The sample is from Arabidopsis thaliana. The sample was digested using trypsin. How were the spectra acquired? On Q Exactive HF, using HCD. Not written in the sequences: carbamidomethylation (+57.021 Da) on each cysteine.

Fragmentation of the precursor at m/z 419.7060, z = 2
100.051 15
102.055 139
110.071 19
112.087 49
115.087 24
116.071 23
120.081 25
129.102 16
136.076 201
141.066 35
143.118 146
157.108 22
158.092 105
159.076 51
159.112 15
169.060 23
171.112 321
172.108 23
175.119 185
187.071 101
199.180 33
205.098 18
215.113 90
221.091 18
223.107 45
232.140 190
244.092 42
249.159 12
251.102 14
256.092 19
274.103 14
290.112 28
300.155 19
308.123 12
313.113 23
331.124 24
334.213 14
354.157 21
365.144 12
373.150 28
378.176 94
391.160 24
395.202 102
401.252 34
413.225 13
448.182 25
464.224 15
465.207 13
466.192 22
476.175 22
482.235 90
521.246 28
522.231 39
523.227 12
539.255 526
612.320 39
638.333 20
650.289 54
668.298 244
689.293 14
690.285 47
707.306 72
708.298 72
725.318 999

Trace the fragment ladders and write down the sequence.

Neutral mass 837.397 Da (precursor m/z 419.7060, 2+).

y-ion series, C-terminus onward, starting at 19.018 (water plus a proton):
y1 175.119: +156.101 = R
y2 232.140: +57.021 = G
y3 395.202: +163.062 = Y
y4 482.235: +87.033 = S
y5 539.255: +57.020 = G
y6 668.298: +129.043 = E
y7 725.318: +57.020 = G
Beyond the last y ion, up to the whole peptide (MH+): 113.09 = L/I

b-ion ladder, read starting at the N-terminus, from a single proton (1.007):
b2 171.112: +170.105 = perhaps A + V, or G + L/I (order unknown)
b3 300.155: +129.043 = E

Spectrum assigned to IGEGSYGR (calc. 837.398 Da). The mass differences alone cannot distinguish L from I.

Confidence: secure, 99%
Peak assignments: 175.119 = y1, 232.140 = y2, 395.202 = y3, 482.235 = y4, 539.255 = y5, 668.298 = y6, 725.318 = y7, 171.112 = b2, 300.155 = b3, 157.108 = y1-H2O, 158.092 = y1-NH3, 215.113 = y2-NH3, 378.176 = y3-NH3, 464.224 = y4-H2O, 465.207 = y4-NH3, 521.246 = y5-H2O, 522.231 = y5-NH3, 650.289 = y6-H2O, 707.306 = y7-H2O, 708.298 = y7-NH3, 354.157 = y7-H2O++, 143.118 = a2, 159.076 = int GE-CO, 169.060 = int GE-H2O, 187.071 = int GE, 221.091 = int YG, 223.107 = int SY-CO, 244.092 = int GEG, 251.102 = int SY, 256.092 = int EGS-H2O, 274.103 = int EGS, 290.112 = int GSY-H2O, 308.123 = int GSY, 331.124 = int GEGS, 365.144 = int GSYG, 102.055 = imm. E, 112.087 = imm. R-NH3, 136.076 = imm. Y